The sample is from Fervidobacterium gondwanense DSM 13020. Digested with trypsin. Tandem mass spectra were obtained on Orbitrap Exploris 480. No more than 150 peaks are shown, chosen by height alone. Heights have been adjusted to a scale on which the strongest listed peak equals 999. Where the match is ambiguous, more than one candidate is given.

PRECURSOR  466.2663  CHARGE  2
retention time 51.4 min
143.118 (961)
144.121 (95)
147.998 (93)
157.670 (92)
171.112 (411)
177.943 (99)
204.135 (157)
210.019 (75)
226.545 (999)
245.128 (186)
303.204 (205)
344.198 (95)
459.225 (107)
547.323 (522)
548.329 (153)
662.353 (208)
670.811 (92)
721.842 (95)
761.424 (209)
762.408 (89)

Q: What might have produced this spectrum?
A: AVVDPFVGK (99%)

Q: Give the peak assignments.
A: 143.118: a2, 547.323: y5, 171.112: b2, 761.424: y7, 662.353: y6, 303.204: y3, 245.128: internal PF, 204.135: y2, 548.329: y5 isotope, 459.225: internal VDPF, 144.121: a2 isotope, 344.198: internal PFV

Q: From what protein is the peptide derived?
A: Elongation factor G (SAMN02745226_00200, A0A1M7RV98), residues 300 to 308.

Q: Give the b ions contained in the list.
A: b2.